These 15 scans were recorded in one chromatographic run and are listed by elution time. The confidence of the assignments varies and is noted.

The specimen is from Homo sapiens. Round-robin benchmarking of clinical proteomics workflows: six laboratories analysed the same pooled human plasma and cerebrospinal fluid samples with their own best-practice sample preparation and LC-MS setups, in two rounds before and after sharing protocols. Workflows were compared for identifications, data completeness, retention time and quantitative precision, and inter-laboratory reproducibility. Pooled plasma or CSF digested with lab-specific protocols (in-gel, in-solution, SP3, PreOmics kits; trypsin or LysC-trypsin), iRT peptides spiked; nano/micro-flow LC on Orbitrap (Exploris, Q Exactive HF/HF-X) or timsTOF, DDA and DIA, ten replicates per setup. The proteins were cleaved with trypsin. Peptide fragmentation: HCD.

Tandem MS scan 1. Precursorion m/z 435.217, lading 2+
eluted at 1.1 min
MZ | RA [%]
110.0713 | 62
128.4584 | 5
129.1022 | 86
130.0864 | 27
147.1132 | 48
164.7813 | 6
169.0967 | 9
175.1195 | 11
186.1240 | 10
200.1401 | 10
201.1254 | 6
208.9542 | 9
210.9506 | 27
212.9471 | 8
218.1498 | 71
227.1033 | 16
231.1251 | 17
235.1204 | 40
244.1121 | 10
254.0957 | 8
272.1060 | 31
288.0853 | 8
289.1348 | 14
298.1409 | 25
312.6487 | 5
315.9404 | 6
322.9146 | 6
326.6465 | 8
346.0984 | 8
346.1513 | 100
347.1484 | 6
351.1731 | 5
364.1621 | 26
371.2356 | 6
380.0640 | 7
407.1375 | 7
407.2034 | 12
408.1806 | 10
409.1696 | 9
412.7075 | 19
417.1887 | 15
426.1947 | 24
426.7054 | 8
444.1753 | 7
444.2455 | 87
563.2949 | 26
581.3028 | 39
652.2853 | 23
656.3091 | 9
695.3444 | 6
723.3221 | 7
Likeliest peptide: C(cam)KHPEAK
Probability correct: 95%
Alternative assignments: -
Explained peaks: 110.0713: Imm-H, 129.1022: y1-H2O, 130.0864: y1-NH3, 147.1132: y1, 200.1401: y2-H2O, 201.1254: y2-NH3, 218.1498: y2, 227.1033: PE internal, 235.1204: HP internal, 272.1060: b2-NH3, 289.1348: b2, 298.1409: PEA internal, 326.6465: b5++, 346.1513: HPE-H2O internal, 364.1621: HPE internal, 408.1806: b3-H2O, 409.1696: b3-NH3, 426.1947: b3, 426.7054: precursor-NH3++, 444.2455: y4, 563.2949: y5-H2O, 581.3028: y5, 652.2853: b5, 723.3221: b6

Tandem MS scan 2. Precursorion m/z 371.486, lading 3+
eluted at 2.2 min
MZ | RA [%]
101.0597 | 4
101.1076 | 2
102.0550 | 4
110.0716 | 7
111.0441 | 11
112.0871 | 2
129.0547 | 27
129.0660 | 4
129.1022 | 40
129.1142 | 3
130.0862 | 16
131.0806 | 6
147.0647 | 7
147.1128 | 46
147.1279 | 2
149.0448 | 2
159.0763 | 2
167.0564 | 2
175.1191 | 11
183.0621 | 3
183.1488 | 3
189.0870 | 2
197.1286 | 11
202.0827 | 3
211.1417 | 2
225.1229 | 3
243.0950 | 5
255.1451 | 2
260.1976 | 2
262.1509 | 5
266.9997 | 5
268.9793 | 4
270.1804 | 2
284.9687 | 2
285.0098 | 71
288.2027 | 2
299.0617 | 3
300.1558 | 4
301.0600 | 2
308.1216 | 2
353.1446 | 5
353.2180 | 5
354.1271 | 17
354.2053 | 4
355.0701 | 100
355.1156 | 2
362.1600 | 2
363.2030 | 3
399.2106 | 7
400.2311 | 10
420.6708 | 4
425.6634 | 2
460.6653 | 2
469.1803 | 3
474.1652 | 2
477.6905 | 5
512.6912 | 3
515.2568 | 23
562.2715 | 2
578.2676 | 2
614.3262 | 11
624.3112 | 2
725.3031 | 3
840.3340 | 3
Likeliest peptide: ASNDM(diox)YHSR
Probability correct: 40%
Alternative assignments: another sequence or form [60%]
Explained peaks: 110.0716: Imm-H, 112.0871: Imm-R-NH3, 129.1142: Imm-R, 131.0806: a2, 159.0763: b2, 175.1191: y1, 262.1509: y2, 399.2106: y3, 420.6708: y6++, 460.6653: b8-H2O++, 469.1803: y7-NH3++, 477.6905: y7++, 512.6912: y8-NH3++, 562.2715: y4, 725.3031: y5, 840.3340: y6

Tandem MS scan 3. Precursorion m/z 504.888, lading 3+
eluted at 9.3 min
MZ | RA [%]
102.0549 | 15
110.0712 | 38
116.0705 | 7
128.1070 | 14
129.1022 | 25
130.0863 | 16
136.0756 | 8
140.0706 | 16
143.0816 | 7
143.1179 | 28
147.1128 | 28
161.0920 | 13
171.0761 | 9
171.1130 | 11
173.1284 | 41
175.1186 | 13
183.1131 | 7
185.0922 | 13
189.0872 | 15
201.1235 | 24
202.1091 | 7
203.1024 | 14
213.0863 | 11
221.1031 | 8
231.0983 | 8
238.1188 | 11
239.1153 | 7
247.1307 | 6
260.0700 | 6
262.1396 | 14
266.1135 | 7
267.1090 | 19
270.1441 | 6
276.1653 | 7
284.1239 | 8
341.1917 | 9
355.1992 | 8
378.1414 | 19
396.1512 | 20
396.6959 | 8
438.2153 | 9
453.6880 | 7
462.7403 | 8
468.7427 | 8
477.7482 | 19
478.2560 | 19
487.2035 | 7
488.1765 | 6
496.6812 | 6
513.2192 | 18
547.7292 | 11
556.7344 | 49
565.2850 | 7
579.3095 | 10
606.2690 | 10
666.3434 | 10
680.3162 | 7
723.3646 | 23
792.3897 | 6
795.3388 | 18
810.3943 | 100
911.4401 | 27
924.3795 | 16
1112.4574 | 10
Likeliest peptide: ETAVSTEDDSHH(cam)K
Probability correct: 70%
Alternative assignments: another sequence or form [30%]
Explained peaks: 102.0549: a1, 110.0712: Imm-H, 129.1022: y1-H2O, 130.0863: y1-NH3, 147.1128: y1, 203.1024: a2, 213.0863: b2-H2O, 231.0983: b2, 284.1239: b3-H2O, 341.1917: y2, 453.6880: y7-H2O++, 478.2560: y3, 513.2192: y8++, 547.7292: y9-H2O++, 556.7344: y9++, 565.2850: y4, 606.2690: y10++, 680.3162: y5, 795.3388: y6, 924.3795: y7, 1112.4574: y9

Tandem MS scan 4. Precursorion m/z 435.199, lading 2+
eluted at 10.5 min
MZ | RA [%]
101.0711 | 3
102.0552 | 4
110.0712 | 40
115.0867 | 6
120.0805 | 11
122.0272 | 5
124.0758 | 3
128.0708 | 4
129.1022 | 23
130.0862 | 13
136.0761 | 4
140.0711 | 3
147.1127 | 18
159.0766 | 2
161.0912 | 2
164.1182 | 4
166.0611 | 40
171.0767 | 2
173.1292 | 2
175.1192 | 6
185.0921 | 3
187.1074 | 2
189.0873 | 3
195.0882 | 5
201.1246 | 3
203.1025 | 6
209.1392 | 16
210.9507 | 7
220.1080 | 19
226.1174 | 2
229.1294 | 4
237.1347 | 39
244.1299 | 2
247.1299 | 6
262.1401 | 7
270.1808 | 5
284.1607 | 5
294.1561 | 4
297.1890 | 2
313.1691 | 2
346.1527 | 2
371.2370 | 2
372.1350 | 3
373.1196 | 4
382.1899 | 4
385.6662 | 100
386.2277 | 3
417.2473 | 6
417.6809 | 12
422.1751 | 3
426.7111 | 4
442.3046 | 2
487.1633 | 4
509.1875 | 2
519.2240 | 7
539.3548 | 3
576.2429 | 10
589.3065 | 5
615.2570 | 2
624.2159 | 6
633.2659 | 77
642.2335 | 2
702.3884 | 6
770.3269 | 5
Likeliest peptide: VHGGPC(cam)DK
Probability correct: 99%
Alternative assignments: -
Explained peaks: 110.0712: Imm-H, 129.1022: y1-H2O, 130.0862: y1-NH3, 147.1127: y1, 195.0882: HG internal, 209.1392: a2, 237.1347: b2, 244.1299: y2-H2O, 262.1401: y2, 294.1561: b3, 372.1350: GGPC(cam) internal, 373.1196: PC(cam)D internal, 385.6662: y7++, 422.1751: y3, 519.2240: y4, 576.2429: y5, 615.2570: y6-H2O, 633.2659: y6, 770.3269: y7

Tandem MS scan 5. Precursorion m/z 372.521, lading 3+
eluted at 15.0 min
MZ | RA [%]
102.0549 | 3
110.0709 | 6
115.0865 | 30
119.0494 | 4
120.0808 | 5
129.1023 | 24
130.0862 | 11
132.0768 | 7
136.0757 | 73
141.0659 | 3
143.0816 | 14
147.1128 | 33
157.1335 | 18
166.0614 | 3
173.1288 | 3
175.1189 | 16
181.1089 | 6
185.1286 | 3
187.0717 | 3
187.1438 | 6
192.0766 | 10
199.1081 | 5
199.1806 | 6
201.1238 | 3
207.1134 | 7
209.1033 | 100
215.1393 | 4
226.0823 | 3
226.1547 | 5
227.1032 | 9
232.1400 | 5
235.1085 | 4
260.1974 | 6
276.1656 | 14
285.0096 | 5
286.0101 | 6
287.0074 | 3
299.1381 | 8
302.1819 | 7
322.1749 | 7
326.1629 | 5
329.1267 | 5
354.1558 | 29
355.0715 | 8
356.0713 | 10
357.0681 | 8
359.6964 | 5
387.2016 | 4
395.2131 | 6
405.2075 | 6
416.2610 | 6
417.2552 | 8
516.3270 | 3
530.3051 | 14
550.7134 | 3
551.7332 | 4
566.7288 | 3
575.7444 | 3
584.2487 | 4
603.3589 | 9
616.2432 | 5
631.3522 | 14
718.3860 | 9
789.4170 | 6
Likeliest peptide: YYADSVK(cam)GR
Probability correct: 75%
Alternative assignments: another sequence or form [25%]
Explained peaks: 136.0757: Imm-Y, 175.1189: y1, 232.1400: y2, 299.1381: a2, 302.1819: y5++, 359.6964: y6++, 395.2131: y7++, 417.2552: y3, 516.3270: y4, 603.3589: y5, 718.3860: y6, 789.4170: y7

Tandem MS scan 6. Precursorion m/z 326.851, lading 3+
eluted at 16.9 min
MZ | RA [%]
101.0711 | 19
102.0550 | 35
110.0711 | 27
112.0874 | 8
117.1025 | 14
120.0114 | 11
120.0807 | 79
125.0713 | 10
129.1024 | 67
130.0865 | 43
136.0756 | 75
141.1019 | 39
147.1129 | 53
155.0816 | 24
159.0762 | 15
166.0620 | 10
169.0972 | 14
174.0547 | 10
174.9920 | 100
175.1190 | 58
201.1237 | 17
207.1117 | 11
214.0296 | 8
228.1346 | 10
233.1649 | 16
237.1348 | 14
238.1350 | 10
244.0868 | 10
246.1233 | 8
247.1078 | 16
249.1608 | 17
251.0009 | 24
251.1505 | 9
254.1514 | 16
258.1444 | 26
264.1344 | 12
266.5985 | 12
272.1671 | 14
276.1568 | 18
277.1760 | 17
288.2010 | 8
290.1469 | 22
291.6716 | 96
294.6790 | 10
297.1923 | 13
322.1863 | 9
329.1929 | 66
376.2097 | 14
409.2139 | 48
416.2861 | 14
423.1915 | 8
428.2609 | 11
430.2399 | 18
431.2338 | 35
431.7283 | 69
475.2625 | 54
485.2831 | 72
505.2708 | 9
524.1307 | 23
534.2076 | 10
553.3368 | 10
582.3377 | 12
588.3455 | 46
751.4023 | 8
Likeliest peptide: VQYLK(cam)DR
Probability correct: 75%
Alternative assignments: another sequence or form [25%]
Explained peaks: 101.0711: Imm-Q, 112.0874: Imm-R-NH3, 136.0756: Imm-Y, 175.1190: y1, 228.1346: b2, 238.1350: y3++, 290.1469: y2, 294.6790: y4++, 376.2097: y5++, 431.2338: y6-H2O++, 431.7283: y6-NH3++, 475.2625: y3, 588.3455: y4, 751.4023: y5

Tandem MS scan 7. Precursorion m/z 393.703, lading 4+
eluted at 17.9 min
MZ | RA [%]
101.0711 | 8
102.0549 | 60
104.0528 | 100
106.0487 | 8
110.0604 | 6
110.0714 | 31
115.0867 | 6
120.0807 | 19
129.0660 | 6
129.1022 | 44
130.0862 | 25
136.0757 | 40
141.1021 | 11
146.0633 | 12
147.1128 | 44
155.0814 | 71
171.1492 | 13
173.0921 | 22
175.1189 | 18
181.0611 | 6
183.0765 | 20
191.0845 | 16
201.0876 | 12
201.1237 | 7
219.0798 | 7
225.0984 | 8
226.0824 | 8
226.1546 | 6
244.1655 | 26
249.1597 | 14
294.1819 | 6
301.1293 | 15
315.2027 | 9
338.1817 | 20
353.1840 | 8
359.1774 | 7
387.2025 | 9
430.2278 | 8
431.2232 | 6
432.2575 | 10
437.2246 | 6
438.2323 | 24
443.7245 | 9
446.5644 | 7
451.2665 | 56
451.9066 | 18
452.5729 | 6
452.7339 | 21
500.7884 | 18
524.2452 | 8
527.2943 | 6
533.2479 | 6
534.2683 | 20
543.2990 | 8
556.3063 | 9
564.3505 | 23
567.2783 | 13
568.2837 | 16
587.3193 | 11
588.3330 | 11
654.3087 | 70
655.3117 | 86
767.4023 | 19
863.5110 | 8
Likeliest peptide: EAENQHNK(cam)ILYR
Probability correct: 70%
Alternative assignments: another sequence or form [30%]
Explained peaks: 101.0711: Imm-Q, 102.0549: a1, 110.0714: Imm-H, 136.0757: Imm-Y, 173.0921: a2, 175.1189: y1, 183.0765: b2-H2O, 201.0876: b2, 338.1817: y2, 432.2575: y6++, 437.2246: HNK(cam) internal, 451.2665: y3, 500.7884: y7++, 556.3063: y8-NH3++, 564.3505: y4, 863.5110: y6

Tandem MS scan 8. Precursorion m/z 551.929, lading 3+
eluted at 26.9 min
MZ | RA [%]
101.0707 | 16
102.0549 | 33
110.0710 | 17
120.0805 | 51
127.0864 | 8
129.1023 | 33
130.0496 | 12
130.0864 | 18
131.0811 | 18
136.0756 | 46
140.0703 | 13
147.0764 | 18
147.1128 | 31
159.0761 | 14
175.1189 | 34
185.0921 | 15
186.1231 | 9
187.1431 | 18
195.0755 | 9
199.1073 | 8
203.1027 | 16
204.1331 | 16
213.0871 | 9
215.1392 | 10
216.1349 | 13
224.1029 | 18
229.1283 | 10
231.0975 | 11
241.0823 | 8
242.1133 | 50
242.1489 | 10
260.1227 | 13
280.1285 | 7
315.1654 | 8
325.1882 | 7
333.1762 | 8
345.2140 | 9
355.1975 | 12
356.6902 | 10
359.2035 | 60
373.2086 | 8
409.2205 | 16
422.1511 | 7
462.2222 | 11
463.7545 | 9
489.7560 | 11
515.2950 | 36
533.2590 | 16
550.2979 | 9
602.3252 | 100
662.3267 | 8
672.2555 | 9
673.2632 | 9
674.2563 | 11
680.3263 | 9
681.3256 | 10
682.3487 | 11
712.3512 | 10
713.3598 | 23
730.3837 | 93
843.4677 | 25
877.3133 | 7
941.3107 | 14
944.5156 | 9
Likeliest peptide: no peptide assigned

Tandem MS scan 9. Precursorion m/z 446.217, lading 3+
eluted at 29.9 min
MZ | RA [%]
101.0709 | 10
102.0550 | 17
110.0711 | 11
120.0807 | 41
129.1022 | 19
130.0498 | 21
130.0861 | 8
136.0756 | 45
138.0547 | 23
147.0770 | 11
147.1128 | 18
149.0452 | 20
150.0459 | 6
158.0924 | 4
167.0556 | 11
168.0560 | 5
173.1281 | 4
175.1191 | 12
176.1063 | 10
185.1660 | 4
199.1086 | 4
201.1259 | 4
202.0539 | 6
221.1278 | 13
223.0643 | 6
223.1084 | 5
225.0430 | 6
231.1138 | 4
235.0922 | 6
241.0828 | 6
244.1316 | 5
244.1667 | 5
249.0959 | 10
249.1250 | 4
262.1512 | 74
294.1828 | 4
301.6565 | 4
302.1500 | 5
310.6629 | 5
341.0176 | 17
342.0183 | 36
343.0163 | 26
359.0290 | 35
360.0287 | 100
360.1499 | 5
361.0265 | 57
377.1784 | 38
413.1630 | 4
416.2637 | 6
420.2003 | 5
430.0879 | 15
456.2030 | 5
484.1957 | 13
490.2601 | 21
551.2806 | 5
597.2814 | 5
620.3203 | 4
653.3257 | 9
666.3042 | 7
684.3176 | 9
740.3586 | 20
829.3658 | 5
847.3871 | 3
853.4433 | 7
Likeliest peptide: AM(ox)QHISYLN(deam)SR
Probability correct: 98%
Alternative assignments: -
Explained peaks: 101.0709: Imm-Q, 110.0711: Imm-H, 136.0756: Imm-Y, 158.0924: y1-NH3, 175.1191: y1, 262.1512: y2, 360.1499: y3-NH3, 377.1784: y3, 413.1630: M(ox)QH internal, 420.2003: b4-CH4SO, 456.2030: a4, 484.1957: b4, 490.2601: y4, 597.2814: b5, 620.3203: b6-CH4SO, 653.3257: y5, 666.3042: b6-H2O, 684.3176: b6, 740.3586: y6, 829.3658: b7-H2O, 853.4433: y7

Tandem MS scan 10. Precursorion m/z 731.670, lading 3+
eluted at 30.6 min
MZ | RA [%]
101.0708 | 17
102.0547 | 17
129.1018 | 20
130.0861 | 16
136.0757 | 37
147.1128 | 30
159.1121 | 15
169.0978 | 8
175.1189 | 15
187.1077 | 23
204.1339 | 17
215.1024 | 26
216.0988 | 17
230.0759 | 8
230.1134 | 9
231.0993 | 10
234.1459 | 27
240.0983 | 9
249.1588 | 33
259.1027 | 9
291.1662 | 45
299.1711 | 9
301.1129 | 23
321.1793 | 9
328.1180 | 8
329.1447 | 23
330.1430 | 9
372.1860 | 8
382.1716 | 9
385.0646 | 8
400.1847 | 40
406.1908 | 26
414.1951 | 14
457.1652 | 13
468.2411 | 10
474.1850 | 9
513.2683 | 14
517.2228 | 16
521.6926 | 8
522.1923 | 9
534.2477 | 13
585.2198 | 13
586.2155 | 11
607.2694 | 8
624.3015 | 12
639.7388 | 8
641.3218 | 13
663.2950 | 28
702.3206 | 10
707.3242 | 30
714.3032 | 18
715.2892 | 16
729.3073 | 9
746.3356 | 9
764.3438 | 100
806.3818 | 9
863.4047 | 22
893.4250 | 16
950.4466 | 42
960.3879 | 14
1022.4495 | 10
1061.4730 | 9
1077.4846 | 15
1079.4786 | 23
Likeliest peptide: VDNALQSGNSQESVTEQDSK(cam)
Probability correct: 40%
Alternative assignments: VDNALQSGNSQESVTEQD(cam)SK [35%]; another sequence or form [25%]
These differ only in where the modification sits.
Explained peaks, taking the likeliest candidate: 101.0708: Imm-Q, 102.0547: Imm-E, 187.1077: a2, 204.1339: y1, 215.1024: b2, 216.0988: QS internal, 230.0759: DN internal, 231.0993: TE internal, 259.1027: SGN internal, 291.1662: y2, 299.1711: NAL internal, 301.1129: DNA internal, 329.1447: b3, 330.1430: NSQ internal, 372.1860: a4, 382.1716: b4-H2O, 400.1847: b4, 406.1908: y3, 414.1951: DNAL internal, 474.1850: TEQD internal, 513.2683: b5, 517.2228: y4-NH3, 534.2477: y4, 624.3015: b6-NH3, 641.3218: b6, 663.2950: y5, 746.3356: y6-H2O, 764.3438: y6, 863.4047: y7, 950.4466: y8, 1061.4730: y9-H2O, 1079.4786: y9

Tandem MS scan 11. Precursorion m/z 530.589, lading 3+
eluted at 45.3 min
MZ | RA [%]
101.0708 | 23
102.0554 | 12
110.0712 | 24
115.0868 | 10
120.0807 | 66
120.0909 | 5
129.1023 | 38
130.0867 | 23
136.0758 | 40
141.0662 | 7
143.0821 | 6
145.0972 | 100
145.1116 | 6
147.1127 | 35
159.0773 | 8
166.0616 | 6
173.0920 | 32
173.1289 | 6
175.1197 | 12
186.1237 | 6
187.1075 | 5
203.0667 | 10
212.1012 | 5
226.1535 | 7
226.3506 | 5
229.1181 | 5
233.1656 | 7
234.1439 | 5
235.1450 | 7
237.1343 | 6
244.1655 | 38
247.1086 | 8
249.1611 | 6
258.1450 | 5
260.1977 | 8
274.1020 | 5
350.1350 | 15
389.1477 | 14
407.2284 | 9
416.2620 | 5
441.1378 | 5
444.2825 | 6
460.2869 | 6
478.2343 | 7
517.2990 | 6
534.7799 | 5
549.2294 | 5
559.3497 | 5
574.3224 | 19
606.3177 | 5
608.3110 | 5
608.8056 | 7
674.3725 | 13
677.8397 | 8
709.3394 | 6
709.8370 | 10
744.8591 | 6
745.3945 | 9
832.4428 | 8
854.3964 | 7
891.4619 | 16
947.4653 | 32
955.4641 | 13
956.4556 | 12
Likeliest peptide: TASDFITK(cam)M(ox)DYPK
Probability correct: 70%
Alternative assignments: TASDFITKM(ox)D(cam)YPK [5%]; another sequence or form [25%]
These differ only in where the modification sits.
Explained peaks, taking the likeliest candidate: 120.0807: Imm-F, 129.1023: y1-H2O, 130.0867: y1-NH3, 136.0758: Imm-Y, 141.0662: AS-H2O internal, 145.0972: a2, 147.1127: y1, 159.0773: AS internal, 173.0920: b2, 203.0667: SD internal, 226.1535: y2-H2O, 244.1655: y2, 274.1020: ASD internal, 350.1350: SDF internal, 407.2284: y3, 478.2343: y7++, 534.7799: y8++, 608.3110: y9++, 709.3394: y11++, 709.8370: y11++ M+1, 744.8591: y12++, 854.3964: y6, 891.4619: y7-CH4SO, 955.4641: y7

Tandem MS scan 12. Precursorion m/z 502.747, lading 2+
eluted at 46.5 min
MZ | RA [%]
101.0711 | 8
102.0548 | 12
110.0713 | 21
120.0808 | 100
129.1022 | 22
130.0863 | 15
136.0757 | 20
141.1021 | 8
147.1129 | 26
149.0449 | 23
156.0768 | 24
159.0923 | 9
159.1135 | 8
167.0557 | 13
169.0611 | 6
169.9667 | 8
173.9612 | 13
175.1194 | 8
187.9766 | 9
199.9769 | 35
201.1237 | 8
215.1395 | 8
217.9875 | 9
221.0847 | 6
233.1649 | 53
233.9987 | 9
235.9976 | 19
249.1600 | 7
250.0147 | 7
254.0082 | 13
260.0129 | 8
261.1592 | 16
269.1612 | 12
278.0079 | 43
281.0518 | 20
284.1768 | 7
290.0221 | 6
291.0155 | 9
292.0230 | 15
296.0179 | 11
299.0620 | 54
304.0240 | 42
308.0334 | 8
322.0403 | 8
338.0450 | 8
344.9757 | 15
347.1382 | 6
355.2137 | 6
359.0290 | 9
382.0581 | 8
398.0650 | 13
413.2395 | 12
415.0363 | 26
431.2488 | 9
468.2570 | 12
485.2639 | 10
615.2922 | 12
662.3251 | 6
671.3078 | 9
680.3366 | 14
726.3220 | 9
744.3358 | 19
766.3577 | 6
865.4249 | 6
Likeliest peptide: FLEM(ox)AQLH
Probability correct: 80%
Alternative assignments: another sequence or form [20%]
Explained peaks: 101.0711: Imm-Q, 102.0548: Imm-E, 110.0713: Imm-H, 120.0808: Imm-F, 156.0768: y1, 233.1649: a2, 261.1592: b2, 269.1612: y2, 347.1382: M(ox)AQ internal, 468.2570: y4, 615.2922: y5, 680.3366: y6-CH4SO, 726.3220: y6-H2O, 744.3358: y6

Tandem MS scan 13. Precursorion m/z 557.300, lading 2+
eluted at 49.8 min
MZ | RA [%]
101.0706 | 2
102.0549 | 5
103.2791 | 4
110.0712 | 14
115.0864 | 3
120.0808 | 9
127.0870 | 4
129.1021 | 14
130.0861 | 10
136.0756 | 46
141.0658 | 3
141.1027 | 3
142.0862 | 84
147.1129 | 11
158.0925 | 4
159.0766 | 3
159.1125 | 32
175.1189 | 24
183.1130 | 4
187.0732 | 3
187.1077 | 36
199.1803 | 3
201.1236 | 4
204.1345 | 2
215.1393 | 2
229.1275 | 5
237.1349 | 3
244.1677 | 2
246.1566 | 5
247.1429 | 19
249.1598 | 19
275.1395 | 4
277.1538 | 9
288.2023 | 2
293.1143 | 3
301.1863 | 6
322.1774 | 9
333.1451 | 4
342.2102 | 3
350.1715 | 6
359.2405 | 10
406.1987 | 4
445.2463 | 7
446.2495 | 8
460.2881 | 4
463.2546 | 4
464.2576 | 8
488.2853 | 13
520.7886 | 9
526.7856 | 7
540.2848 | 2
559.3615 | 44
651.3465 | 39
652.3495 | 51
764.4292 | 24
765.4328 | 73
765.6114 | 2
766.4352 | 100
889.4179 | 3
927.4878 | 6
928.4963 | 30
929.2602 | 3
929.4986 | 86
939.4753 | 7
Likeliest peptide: K(cm)YLYEIAR
Probability correct: 75%
Alternative assignments: another sequence or form [25%]
Explained peaks: 102.0549: Imm-E, 136.0756: Imm-Y, 158.0925: y1-NH3, 159.1125: a1, 175.1189: y1, 229.1275: y2-NH3, 246.1566: y2, 322.1774: a2, 333.1451: b2-NH3, 342.2102: y3-NH3, 350.1715: b2, 359.2405: y3, 406.1987: LYE internal, 445.2463: b3-H2O, 463.2546: b3, 488.2853: y4, 651.3465: y5, 764.4292: y6, 927.4878: y7, 939.4753: b7

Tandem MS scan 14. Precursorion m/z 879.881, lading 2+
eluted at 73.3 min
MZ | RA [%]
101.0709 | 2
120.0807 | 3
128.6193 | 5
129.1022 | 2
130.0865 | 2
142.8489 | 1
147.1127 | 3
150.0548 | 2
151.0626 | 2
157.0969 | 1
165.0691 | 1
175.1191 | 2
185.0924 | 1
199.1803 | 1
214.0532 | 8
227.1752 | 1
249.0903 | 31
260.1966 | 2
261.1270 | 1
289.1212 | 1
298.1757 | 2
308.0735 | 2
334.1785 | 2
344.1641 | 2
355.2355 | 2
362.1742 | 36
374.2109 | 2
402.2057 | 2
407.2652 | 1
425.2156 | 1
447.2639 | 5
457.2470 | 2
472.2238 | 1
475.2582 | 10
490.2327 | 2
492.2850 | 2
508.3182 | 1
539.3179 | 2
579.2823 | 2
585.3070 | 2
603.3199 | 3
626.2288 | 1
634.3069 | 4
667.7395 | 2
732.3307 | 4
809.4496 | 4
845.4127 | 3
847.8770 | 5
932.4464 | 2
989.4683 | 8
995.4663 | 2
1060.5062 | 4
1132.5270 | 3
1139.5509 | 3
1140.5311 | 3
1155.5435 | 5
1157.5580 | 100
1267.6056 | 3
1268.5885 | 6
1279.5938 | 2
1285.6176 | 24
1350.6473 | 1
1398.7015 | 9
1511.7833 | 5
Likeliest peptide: M(ox)C(cam)TAFHDNEETFLK
Probability correct: 90%
Alternative assignments: -
Explained peaks: 120.0807: Imm-F, 129.1022: y1-H2O, 130.0865: y1-NH3, 147.1127: y1, 260.1966: y2, 308.0735: b2, 407.2652: y3, 508.3182: y4, 626.2288: b10++, 667.7395: b11-H2O++, 847.8770: precursor-CH4SO++, 995.4663: y8, 1132.5270: y9, 1279.5938: y10

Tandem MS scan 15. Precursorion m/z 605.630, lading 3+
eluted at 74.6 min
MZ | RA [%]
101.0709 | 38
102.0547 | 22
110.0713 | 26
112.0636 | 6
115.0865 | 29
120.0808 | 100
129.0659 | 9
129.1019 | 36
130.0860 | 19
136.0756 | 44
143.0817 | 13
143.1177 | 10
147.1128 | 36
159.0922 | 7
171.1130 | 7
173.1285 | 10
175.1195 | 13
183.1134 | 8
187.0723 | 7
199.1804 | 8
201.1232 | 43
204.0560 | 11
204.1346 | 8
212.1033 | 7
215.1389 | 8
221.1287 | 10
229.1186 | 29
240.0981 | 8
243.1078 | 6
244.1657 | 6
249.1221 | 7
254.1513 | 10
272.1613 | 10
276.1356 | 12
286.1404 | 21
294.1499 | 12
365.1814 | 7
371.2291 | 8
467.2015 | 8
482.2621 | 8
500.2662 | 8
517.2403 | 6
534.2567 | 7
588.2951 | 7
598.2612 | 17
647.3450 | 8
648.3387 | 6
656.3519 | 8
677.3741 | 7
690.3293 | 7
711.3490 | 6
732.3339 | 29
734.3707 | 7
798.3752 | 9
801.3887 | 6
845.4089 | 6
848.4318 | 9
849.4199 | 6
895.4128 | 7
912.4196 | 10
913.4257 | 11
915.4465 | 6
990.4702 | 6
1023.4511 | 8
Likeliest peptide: VEGLTFQQNSLNW(kyn)M(ox)K
Probability correct: 90%
Alternative assignments: -
Explained peaks: 101.0709: Imm-Q, 102.0547: Imm-E, 120.0808: Imm-F, 129.1019: y1-H2O, 130.0860: y1-NH3, 147.1128: y1, 159.0922: Imm-W, 201.1232: a2, 229.1186: b2, 254.1513: GLT-H2O internal, 272.1613: GLT internal, 276.1356: y2-H2O, 286.1404: b3, 294.1499: y2, 467.2015: y3-NH3, 482.2621: b5-H2O, 500.2662: b5, 598.2612: y4, 647.3450: b6, 711.3490: y5, 798.3752: y6, 848.4318: y7-CH4SO, 895.4128: y7-NH3, 912.4196: y7, 913.4257: y7 M+1, 1023.4511: y8-NH3